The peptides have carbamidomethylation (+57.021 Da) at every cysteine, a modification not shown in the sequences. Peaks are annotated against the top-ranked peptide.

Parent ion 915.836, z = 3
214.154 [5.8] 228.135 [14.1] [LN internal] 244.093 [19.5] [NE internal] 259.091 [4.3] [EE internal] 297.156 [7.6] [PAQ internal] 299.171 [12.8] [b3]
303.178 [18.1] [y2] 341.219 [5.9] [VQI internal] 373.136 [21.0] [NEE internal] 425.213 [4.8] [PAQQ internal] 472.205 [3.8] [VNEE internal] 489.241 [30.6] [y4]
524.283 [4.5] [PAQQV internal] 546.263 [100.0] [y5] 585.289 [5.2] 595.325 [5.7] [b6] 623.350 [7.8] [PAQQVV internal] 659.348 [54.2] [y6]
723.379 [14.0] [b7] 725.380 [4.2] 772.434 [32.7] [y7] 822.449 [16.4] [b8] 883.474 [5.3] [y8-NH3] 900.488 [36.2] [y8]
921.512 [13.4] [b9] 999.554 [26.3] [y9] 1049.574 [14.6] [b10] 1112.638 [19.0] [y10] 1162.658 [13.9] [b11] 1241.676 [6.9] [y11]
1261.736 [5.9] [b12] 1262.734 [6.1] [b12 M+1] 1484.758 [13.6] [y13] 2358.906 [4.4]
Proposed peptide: ALNPAQQVVQIVNEELVQILGGEQR
Est. probability: 0.99
Other possibilities: none in contention
Matched intensity: 96%
Backbone bonds with an ion: 17 of 24
Protein: Signal recognition particle protein (ffh, A0AAD3ZZP9)
Residues: 69-93
Observed mass: 2744.486 Da

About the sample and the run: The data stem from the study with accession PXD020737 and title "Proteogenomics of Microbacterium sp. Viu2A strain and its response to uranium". The sample material stems from Microbacterium sp. Digestion of the proteins employed trypsin. The data come from Q Exactive HF.